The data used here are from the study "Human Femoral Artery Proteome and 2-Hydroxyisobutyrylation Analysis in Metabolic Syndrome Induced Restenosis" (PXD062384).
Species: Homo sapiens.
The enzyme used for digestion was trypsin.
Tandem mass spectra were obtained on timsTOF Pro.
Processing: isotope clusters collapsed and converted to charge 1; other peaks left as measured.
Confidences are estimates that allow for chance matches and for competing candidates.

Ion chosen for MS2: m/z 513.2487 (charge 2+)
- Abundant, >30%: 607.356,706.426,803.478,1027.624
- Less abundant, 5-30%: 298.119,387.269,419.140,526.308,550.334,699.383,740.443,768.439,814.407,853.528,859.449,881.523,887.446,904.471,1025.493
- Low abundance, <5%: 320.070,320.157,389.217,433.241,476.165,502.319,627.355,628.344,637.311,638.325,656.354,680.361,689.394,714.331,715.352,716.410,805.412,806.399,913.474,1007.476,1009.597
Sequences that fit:
1. C(cys)PVGYVLR (prob. 0.90)
Formula: C44H72N12O12S2; Theoretical neutral mass: 1024.4834 Da; Error: -0.5 ppm; Share of listed intensity explained: 52%; Backbone bonds with an ion: 5 of 7; Protein match: Fibrillin-1 (FBN1, P35555); Protein positions: 2232-2239; Taxon: Homo sapiens
Identified fragments:
387.269  y3
550.334  y4
607.356  y5
706.426  y6
803.478  y7
320.070  b2
419.140  b3
476.165  b4
689.394  y6-NH3
1025.493  precursor
433.241  int. GYVL